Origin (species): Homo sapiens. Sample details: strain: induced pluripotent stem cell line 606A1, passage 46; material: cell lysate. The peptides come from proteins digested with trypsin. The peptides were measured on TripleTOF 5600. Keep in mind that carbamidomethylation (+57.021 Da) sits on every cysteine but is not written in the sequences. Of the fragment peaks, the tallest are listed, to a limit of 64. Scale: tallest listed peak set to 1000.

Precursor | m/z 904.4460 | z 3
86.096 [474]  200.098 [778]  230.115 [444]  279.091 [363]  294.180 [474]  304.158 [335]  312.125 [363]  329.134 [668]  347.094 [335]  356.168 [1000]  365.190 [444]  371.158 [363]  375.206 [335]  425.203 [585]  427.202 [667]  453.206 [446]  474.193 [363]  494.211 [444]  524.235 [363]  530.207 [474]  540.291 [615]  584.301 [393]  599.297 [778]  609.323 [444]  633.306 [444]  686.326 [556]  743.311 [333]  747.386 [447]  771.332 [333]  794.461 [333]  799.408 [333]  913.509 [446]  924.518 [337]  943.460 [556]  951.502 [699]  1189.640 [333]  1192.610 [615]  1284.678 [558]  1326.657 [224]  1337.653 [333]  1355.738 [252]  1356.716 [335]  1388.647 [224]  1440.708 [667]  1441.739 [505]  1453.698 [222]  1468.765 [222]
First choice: AQELSALLGCEVDADQVILSHSPMK
P(correct): 90%
Modified residues: only the fixed ones
Theoretical neutral mass: 2710.3306 Da
Matched intensity: 18%
From protein: Haloacid dehalogenase-like hydrolase domain-containing 5 (HDHD5, Q9BXW7)
Species: Homo sapiens
Labelled peaks:
immonium L/I	86.096
y3	375.206
b4-NH3	425.203
y5	599.297
y6	686.326
y7	799.408
y13	1440.708